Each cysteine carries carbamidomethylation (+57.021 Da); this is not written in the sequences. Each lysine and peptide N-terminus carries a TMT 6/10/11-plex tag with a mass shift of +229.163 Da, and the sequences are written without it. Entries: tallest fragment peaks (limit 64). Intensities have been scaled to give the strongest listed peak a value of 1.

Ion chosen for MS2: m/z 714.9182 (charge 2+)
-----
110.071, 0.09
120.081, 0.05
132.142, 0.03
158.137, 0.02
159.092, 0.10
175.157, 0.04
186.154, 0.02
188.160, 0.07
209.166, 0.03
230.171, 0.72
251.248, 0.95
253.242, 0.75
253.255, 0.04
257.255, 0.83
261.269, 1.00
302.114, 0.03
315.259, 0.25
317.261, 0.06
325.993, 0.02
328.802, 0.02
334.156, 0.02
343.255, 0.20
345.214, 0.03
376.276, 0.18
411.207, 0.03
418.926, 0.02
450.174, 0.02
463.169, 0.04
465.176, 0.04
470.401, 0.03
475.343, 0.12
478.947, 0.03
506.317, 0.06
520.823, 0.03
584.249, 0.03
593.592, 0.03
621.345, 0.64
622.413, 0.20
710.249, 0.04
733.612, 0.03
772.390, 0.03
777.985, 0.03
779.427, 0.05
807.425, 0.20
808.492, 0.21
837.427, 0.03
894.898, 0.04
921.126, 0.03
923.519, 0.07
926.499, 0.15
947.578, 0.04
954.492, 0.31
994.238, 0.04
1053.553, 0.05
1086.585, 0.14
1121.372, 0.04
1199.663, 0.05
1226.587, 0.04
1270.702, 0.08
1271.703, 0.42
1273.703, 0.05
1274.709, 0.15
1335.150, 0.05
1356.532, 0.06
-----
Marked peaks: 376.276 y1 +K, 475.343 y2 +V, 622.413 y3 +F, 808.492 y4 +W, 923.519 y5 +D, 1086.585 y6 +Y, 343.255 b1 +I, 506.317 b2 +Y, 621.345 b3 +D, 807.425 b4 +W, 954.492 b5 +F, 1053.553 b6 +V, 315.259 a1, 779.427 a4, 926.499 a5, 465.176 int. YDW, 120.081 immonium F, 159.092 immonium W, 230.171 intact tag
Proposed peptide: IYDWFVK (99%)
Mods: only the fixed ones
Precursor mass error: -0.0 ppm
Intensity explained: 40%
Bond coverage: 6 of 6
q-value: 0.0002
Protein: Transaldolase (MGAL_10B014335, A0A8B6FQW6)
Residues: 192-198
Neutral mass: 1427.822 Da
Order not shown by the fragments: none

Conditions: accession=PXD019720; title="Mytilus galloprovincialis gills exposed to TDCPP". Biological source: Mytilus galloprovincialis. Conditions of this sample: run type: fraction series; material: gills; mixed conditions: control, solvent control (acetone) and TDCPP 10 µg/L at 7 and 28 days; extract: high pH reversed-phase peptide fraction; fraction: fraction 7. Cleavage enzyme: trypsin. The measurements were made on LTQ Orbitrap Elite.